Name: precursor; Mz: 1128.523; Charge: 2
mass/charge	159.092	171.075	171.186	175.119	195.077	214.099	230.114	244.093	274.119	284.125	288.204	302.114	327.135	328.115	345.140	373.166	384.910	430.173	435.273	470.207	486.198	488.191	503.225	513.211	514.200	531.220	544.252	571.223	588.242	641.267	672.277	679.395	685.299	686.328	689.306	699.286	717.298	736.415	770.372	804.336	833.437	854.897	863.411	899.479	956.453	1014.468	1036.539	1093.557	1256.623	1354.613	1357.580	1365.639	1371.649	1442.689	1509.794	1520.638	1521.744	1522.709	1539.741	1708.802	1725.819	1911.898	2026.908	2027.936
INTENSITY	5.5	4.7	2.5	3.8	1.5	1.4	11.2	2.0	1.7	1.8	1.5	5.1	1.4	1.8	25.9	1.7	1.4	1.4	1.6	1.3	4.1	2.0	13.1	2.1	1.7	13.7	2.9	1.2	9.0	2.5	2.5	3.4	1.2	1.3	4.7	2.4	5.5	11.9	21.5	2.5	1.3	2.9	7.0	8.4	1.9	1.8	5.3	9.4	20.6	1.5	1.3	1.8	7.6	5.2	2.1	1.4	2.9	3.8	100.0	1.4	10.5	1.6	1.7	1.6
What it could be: unknown

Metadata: The sample comes from Maribacter sp. MAR_2009_72. Sample details: strain: MAR_2009_72 (DSM 29384); material: cells; medium: HaHa_100V with 0.3 g/L casamino acids; treatment: galactose; dose: 2 g/L; time: harvest at OD600 0.25. The peptides result from digestion with trypsin. The instrument was Q Exactive HF, and the fragmentation method was HCD.